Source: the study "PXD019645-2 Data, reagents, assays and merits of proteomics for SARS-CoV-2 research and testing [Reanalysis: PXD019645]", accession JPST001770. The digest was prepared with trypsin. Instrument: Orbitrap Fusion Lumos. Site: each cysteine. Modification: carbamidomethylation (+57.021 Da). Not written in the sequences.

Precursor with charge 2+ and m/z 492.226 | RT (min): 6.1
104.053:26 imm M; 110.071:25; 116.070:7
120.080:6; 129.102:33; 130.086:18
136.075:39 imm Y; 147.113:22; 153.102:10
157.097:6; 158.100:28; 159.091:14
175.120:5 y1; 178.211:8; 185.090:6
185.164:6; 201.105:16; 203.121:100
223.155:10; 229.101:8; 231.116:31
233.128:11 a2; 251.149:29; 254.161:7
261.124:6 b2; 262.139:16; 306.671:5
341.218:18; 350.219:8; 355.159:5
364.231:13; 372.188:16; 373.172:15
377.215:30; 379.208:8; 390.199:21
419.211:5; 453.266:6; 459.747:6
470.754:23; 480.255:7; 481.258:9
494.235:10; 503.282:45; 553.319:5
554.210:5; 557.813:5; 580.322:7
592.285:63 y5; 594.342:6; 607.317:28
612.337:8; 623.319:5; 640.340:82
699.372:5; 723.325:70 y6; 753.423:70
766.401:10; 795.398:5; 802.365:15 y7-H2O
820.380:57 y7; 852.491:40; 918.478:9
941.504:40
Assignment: YPMTMQGR
Est. probability: 90%
Modified residues: none
Elemental formula: C41H66N12O12S2
Calculated mass: 982.4365 Da
Cleavages seen: 4 of 7
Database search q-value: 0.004
Order taken from the database: T4-G7
Looks chimeric with: MVLHIQDK, 2+, precursor 492.27. Ions: y1 (147.113), b2 (231.116), y2 (262.139), y3 (390.199), b4 (481.258), y4 (503.282), b5 (594.342), y5 (640.340), y6 (753.423), y7 (852.491)